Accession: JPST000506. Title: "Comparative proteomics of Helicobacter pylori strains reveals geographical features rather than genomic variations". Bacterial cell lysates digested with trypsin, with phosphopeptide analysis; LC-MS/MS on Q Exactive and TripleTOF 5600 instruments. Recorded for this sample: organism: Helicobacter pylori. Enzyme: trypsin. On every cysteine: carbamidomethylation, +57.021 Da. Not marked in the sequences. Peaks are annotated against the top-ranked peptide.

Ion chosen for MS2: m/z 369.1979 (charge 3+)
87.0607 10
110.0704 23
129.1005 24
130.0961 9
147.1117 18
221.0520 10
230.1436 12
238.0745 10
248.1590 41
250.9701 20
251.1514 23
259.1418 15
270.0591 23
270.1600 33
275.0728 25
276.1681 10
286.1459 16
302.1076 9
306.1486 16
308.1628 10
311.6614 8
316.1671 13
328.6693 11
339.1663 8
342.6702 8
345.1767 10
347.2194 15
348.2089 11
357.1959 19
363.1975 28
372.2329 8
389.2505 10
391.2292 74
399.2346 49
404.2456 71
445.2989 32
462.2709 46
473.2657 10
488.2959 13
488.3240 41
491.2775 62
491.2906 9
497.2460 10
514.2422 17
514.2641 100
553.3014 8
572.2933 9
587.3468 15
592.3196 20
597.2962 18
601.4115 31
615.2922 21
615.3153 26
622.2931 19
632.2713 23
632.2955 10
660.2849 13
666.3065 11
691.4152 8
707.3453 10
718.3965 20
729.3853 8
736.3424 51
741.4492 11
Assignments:
| m/z | ion |
|---|---|
| 147.11 | y1 +K |
| 248.16 | y2 +T |
| 347.22 | y3 +V |
| 404.25 | y4 +G |
| 491.28 | y5 +S |
| 592.32 | y6 +T |
| 707.35 | y7 +D |
| 286.15 | b2 +RE |
| 399.23 | b3 +L |
| 514.26 | b4 +D |
| 615.32 | b5 +T |
| 308.16 | b5(2+) |
| 129.10 | y1-18 |
| 230.14 | y2-18 |
| 473.27 | y5-18 |
| 345.18 | y7-18(2+) |
| 597.30 | b5-18 |
| 342.67 | b6-18(2+) |
| 363.20 | precursor-18(3+) |
Putative IDs:
1) RELDTSGVTK: 99%
Elemental formula: C45H80N14O18
Monoisotopic mass: 1104.5775 Da
Precursor mass error: -5.1 ppm
Cleavages seen: 8 of 9
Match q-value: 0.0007
Protein: Plasminogen-binding protein PgbA (pgbA, O25249)
Location: 191-200
Taxon: Helicobacter pylori
Precursor neutral mass: 1104.572 Da